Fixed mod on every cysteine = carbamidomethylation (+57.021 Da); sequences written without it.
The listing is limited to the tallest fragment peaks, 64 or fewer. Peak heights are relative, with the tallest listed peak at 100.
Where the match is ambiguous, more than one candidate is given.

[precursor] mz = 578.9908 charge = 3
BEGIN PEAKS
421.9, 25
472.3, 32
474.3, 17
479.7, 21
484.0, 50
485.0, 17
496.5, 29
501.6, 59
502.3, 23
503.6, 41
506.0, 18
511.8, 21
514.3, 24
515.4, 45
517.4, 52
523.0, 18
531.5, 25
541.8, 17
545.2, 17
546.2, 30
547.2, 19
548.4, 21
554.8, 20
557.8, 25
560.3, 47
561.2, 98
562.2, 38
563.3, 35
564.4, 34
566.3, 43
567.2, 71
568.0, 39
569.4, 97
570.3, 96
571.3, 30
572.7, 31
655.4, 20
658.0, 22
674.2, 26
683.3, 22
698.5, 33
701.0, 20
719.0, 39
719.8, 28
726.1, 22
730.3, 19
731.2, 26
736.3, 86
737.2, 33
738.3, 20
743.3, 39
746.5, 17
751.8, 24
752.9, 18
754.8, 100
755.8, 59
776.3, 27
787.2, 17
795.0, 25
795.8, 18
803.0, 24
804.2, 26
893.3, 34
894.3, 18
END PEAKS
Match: LLIHEHVYDQVLQK
Estimated confidence: 90%
Close rivals: -
Formula: C80H127N21O22 | Error: +2.4 ppm | Share of listed intensity explained: 19% | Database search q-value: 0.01 | Species: Ceratopteris richardii | Neutral mass: 1733.951 Da | Order not shown by the fragments: H4-H6, Q10-L12
Ions assigned: 421.9 b7(2+), 503.6 b8(2+), 561.2 b9(2+), 698.5 y11(2+), 730.3 y6, 731.2 b12(2+), 743.3 b6, 754.8 y12(2+), 795.0 b13(2+)

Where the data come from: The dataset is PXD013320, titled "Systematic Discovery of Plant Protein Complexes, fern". The sample was sourced from Ceratopteris richardii. Recorded for this sample: run type: fraction series; material: frond extract; extract: native extract, size exclusion chromatography. Digested with trypsin. Recorded on Orbitrap Fusion. The fragment scans are low resolution (about ±0.5 m/z).